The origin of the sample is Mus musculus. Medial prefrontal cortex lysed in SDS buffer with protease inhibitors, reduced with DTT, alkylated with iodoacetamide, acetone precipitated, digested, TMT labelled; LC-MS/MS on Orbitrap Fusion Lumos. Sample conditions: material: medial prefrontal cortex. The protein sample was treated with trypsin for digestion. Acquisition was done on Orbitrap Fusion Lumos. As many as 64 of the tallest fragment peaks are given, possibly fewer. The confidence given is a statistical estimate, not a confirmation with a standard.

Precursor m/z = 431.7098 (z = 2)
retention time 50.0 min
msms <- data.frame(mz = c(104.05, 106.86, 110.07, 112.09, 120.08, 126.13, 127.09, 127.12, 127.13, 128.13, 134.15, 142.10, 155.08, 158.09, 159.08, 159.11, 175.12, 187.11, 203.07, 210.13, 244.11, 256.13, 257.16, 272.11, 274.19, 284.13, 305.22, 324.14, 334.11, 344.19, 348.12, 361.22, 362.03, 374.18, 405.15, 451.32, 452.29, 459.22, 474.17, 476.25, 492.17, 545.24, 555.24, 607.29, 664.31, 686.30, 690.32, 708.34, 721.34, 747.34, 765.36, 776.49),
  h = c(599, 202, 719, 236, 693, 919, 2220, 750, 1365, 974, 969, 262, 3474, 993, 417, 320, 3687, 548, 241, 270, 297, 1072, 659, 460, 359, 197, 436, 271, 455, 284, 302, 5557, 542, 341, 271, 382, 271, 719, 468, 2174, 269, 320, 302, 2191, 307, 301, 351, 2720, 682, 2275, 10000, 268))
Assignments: 104.05 is imm M | 112.09 is imm R-NH3 | 127.09 is a2 | 155.08 is b2 | 158.09 is y1-NH3 | 159.08 is internal GT | 159.11 is internal SV-CO | 175.12 is y1 | 187.11 is internal SV | 203.07 is internal DS | 256.13 is b3 | 257.16 is y2-NH3 | 274.19 is y2 | 334.11 is internal MDS | 344.19 is y3-NH3 | 348.12 is internal TMD | 361.22 is y3 | 374.18 is y7-H2O++ | 405.15 is internal GTMD | 459.22 is y4-NH3 | 476.25 is y4 | 607.29 is y5 | 690.32 is y6-H2O | 708.34 is y6 | 747.34 is y7-H2O | 765.36 is y7
Candidate sequences:
1) PGTMDSVR [near certain]
Precursor error: +4.2 ppm; Matched intensity: 77%; Specificity: one end was not made by the enzyme; Stretches of unproven order: none